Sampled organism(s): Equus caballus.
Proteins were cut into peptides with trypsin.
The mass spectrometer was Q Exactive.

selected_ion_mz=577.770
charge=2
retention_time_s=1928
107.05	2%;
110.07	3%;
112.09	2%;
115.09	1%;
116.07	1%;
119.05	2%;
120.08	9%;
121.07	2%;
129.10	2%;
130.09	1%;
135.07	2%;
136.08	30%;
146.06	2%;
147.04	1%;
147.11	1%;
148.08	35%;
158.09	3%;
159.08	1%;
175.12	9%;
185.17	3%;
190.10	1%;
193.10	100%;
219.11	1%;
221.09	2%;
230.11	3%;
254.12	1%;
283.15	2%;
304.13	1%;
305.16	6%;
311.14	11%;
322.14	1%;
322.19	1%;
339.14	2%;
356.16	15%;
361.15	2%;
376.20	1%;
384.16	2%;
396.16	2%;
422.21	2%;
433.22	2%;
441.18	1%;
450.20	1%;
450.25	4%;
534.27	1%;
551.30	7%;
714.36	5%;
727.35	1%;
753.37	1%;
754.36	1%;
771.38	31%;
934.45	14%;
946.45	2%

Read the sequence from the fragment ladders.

At charge 2+, a precursor m/z of 577.770 gives a neutral mass of 1153.525 Da.

With water plus a proton (19.018) as the starting point, the y ladder from the C-terminus reads:
y1 175.12: +156.10 = R
y2 322.19: +147.07 = F
y? 450.25: +128.06 = perhaps Q, or A + G (order unknown)
y? 551.30: +101.05 = T
y? 714.36: +163.06 = Y
y? 771.38: +57.02 = G
y? 934.45: +163.07 = Y
Gap between the last y ion and the whole peptide (MH+): 220.08 = Y with the terminal +57.02

From a start of one proton (1.007), the b ions read from the N-terminal end:
b1 221.09: +220.08 = Y with the terminal +57.02
b2 384.16: +163.07 = Y
b3 441.18: +57.02 = G

Partial sequence: [+57.0215]-YYGYT<128.06>FR.

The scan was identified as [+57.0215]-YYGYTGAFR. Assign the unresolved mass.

GA weighs 128.059, for the gap of 128.06.
The peptide's calculated mass is 1153.519 Da.

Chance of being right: 90%
Assignments:
| m/z | ion |
|---|---|
| 112.09 | Imm-R-NH3 |
| 120.08 | Imm-F |
| 136.08 | Imm-Y |
| 158.09 | y1-NH3 |
| 159.08 | TG internal |
| 175.12 | y1 |
| 193.10 | a1 |
| 219.11 | AF internal |
| 221.09 | b1 |
| 230.11 | TGA internal |
| 304.13 | GYT-H2O internal |
| 305.16 | y2-NH3 |
| 322.14 | GYT internal |
| 322.19 | y2 |
| 356.16 | a2 |
| 376.20 | y3-NH3 |
| 384.16 | b2 |
| 433.22 | y4-NH3 |
| 441.18 | b3 |
| 450.25 | y4 |
| 534.27 | y5-NH3 |
| 551.30 | y5 |
| 714.36 | y6 |
| 753.37 | y7-H2O |
| 754.36 | y7-NH3 |
| 771.38 | y7 |
| 934.45 | y8 |